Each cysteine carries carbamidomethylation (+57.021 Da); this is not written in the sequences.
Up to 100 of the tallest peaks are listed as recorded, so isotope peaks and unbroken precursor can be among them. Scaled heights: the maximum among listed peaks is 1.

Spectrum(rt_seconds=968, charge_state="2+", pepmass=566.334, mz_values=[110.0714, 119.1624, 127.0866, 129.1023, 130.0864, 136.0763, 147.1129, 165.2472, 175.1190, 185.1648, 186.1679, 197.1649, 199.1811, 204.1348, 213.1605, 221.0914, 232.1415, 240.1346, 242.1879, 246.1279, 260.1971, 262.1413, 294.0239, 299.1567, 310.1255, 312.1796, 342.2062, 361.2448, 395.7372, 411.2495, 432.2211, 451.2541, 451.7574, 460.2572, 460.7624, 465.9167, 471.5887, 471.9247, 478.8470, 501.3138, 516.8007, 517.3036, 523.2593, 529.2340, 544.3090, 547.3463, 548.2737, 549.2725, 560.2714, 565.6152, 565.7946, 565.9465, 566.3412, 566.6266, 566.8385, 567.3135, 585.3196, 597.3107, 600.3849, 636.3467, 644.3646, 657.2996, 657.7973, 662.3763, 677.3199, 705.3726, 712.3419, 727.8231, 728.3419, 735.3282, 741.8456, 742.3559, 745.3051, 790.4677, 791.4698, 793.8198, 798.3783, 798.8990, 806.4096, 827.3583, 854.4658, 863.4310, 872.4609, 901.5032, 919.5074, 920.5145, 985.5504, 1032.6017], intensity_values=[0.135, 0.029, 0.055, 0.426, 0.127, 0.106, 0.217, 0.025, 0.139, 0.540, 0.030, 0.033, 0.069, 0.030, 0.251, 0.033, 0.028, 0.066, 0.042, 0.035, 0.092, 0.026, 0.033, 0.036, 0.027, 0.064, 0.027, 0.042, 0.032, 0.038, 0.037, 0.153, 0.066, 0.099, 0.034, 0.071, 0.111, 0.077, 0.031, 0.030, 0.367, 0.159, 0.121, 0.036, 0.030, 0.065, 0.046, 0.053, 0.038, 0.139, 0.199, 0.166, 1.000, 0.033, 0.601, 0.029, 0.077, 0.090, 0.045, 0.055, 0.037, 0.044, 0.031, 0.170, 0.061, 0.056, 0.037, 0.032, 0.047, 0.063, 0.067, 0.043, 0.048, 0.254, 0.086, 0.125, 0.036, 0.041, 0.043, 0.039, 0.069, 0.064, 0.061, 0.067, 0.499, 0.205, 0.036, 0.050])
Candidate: VLEKDSVTLK (almost certain)
Modifications: none
Molecular formula: C50H90N12O17
Cleavages seen: 8 of 9
Precursor neutral mass: 1130.653 Da
Annotation:
- 147.1129: y1 +K
- 260.1971: y2 +L
- 361.2448: y3 +T
- 547.3463: y5 +SV
- 662.3763: y6 +D
- 790.4677: y7 +K
- 395.7372: y7²⁺
- 919.5074: y8 +E
- 460.2572: y8²⁺
- 1032.6017: y9 +L
- 516.8007: y9²⁺
- 213.1605: b2 +VL
- 342.2062: b3 +E
- 585.3196: b5 +KD
- 872.4609: b8 +SVT
- 985.5504: b9 +L
- 129.1023: y1-H2O
- 130.0864: y1-NH3
- 242.1879: y2-H2O
- 644.3646: y6-H2O
- 901.5032: y8-H2O
- 451.2541: y8-H2O²⁺
- 854.4658: b8-H2O
- 185.1648: a2
- 186.1679: a2 isotope
- 451.7574: y8-H2O²⁺ isotope
- 460.7624: y8²⁺ isotope
- 517.3036: y9²⁺ isotope
- 791.4698: y7 isotope
- 920.5145: y8 isotope

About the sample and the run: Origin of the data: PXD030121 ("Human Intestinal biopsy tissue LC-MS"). The sample material stems from Homo sapiens. Sample details: material: colon biopsy tissue; clinical group: severe ulcerative colitis; treatment: none (no infliximab history). The enzyme used for digestion was trypsin. The fragmentation method was HCD, and the measurements were made on Orbitrap Exploris 480.